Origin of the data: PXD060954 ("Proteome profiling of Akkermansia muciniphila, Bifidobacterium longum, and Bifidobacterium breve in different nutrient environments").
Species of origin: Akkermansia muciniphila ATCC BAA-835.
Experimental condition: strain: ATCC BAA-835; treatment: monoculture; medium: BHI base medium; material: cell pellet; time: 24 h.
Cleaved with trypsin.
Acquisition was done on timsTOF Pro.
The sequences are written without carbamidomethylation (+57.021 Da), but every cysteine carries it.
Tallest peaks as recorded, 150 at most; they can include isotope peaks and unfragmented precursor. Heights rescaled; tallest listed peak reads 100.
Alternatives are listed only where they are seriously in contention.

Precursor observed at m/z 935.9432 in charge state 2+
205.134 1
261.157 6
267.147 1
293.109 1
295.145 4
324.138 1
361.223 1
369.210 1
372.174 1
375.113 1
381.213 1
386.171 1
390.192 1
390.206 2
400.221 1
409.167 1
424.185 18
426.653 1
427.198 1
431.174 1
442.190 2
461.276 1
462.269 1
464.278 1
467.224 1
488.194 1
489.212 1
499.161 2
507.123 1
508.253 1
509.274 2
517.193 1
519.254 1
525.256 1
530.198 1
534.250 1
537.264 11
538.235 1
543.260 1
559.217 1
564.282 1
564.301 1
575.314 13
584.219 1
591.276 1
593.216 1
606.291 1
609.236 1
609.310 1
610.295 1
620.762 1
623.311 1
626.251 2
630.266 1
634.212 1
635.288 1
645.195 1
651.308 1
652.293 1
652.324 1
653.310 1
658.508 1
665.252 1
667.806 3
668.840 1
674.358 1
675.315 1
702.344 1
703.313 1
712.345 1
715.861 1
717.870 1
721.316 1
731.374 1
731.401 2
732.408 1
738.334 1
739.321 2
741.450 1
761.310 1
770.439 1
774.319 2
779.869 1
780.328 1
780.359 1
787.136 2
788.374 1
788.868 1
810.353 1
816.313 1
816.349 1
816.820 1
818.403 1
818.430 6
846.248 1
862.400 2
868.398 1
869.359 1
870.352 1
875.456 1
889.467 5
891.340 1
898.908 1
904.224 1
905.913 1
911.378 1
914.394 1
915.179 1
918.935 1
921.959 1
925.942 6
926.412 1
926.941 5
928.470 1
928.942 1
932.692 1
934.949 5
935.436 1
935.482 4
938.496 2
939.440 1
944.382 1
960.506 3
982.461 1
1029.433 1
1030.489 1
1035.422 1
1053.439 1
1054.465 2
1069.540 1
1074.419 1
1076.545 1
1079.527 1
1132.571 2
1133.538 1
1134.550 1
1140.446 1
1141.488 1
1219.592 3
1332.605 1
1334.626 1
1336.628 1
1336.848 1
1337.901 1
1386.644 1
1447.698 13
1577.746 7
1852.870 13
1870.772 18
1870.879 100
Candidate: FFELN(deam)SGDAASGVNTVGGK, 99%
PTMs: deamidation on N5; Chemical formula: C81H123N21O30; Precursor error: -1.4 ppm; Intensity explained: 57%; Cleavages seen: 13 of 18; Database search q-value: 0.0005; From protein: SSS sodium solute transporter superfamily (Amuc_0970, B2UQR7); Protein positions: 334-352; Organism: Akkermansia muciniphila
Peaks accounted for:
y_3 261.157
a_2 267.147
b_2 295.145
internal N(deam)SGD 375.113
b_3 424.185
y_5 461.276
a_4 509.274
b_4-H2O 519.254
b_4 537.264
y_6 575.314
y_14 2+ 610.295
b_5 652.293
y_15 2+ 667.806
b_6-H2O 721.316
y_8 731.401
y_8 iso1 732.408
b_6 739.321
y_17-H2O 2+ 779.869
y_17-NH3 2+ 780.359
y_17 2+ 788.868
y_9 818.430
y_18 2+ 862.400
y_10 889.467
b_8 911.378
y_11 960.506
b_10-H2O 1035.422
b_10 1053.439
y_13 1132.571
y_14 1219.592
y_15 1334.626
y_16 1447.698
precursor 1870.879